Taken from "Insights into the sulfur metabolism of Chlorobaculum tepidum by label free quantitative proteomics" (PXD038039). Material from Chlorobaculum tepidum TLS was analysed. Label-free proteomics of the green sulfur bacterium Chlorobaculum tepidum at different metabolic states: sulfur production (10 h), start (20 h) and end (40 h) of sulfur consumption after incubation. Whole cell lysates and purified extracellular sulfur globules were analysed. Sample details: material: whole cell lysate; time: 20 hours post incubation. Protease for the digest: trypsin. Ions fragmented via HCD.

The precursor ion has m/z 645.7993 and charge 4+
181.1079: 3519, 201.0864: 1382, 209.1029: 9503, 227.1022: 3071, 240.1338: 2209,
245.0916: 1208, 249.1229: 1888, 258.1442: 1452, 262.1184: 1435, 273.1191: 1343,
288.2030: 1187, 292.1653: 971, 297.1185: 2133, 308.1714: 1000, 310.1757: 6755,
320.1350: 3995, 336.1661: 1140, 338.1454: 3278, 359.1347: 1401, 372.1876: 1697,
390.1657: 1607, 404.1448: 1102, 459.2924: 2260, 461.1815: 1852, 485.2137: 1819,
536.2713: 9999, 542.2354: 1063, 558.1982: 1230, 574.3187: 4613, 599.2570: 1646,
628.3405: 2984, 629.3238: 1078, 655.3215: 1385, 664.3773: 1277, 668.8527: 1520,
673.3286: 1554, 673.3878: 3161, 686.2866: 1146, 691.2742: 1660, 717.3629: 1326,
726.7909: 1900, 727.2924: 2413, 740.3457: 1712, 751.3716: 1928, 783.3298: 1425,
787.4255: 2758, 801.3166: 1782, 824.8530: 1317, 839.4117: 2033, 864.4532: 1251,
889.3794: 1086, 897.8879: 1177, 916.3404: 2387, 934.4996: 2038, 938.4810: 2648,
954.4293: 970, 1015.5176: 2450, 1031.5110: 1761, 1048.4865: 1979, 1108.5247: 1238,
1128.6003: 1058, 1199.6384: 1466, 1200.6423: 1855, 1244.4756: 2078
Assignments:
m/z 310.1757: y(2)+
m/z 536.2713: y(4)+
m/z 673.3286: y(5)+
m/z 1015.5176: y(8)+
m/z 1128.6003: y(9)+
m/z 1199.6384: y(10)+
m/z 668.8527: y(11)++
m/z 1048.4865: y(19)++
m/z 209.1029: b(2)+
m/z 338.1454: b(3)+
m/z 485.2137: b(4)+
m/z 542.2354: b(5)+
m/z 599.2570: b(6)+
m/z 686.2866: b(7)+
m/z 801.3166: b(8)+
m/z 916.3404: b(9)+
m/z 1244.4756: b(12)+
m/z 691.2742: b(13)++
m/z 461.1815: b(13)+++
m/z 726.7909: b(14)++
m/z 783.3298: b(15)++
m/z 897.8879: b(17)++
m/z 954.4293: b(18)++
m/z 292.1653: y(2)-H2O+
m/z 655.3215: y(5)-H2O+
m/z 320.1350: b(3)-H2O+
m/z 824.8530: b(16)-H2O++
m/z 889.3794: b(17)-NH3++
m/z 181.1079: a(2)+
m/z 201.0864: int(AE)
m/z 227.1022: int(PE)
m/z 262.1184: int(FGG)
m/z 390.1657: int(PEY)
m/z 727.2924: b(14)++ iso1
m/z 1200.6423: y(10)+ iso1
Sequences that fit:
- HAEFGGSDDQAEHAITQLHPEYK | very high, 99%
Modifications: none; Formula: C112H162N32O39; Mass error: +0.2 ppm; Intensity explained: 61%; Organism: Chlorobaculum tepidum; Observed mass: 2579.168 Da